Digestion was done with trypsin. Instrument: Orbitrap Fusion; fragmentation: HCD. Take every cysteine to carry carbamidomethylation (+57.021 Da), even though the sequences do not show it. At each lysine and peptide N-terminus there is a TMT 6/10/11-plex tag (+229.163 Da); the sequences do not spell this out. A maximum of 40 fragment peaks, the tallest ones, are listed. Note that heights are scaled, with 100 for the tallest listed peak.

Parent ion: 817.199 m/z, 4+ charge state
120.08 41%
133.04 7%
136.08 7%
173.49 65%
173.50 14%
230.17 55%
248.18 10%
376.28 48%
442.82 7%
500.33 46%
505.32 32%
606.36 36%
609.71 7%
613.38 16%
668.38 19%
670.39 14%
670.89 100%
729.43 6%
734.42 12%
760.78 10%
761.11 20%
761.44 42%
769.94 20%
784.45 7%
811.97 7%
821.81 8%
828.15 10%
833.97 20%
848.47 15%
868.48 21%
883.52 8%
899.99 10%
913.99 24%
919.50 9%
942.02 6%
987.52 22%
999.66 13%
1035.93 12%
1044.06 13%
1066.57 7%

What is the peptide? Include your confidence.
* AILKDPEDPTQCFLLFANQTEK	99%

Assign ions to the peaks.
120.08 → imm F
133.04 → imm C(cam)
230.17 → tag ion
376.28 → y1
442.82 → b4++
500.33 → b5++
505.32 → y2
606.36 → y3
613.38 → b7++
670.89 → b8++
734.42 → y4
769.94 → b10++
833.97 → b11++
848.47 → y5
913.99 → b12++
919.50 → y6
987.52 → b13++
999.66 → b5
1044.06 → b14++
1066.57 → y7

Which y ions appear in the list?
y1, y2, y3, y4, y5, y6 and y7.

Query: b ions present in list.
b4, b5, b7, b8, b10, b11, b12, b13 and b14.

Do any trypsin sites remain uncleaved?
Yes, 1; the enzyme did not cut after K4.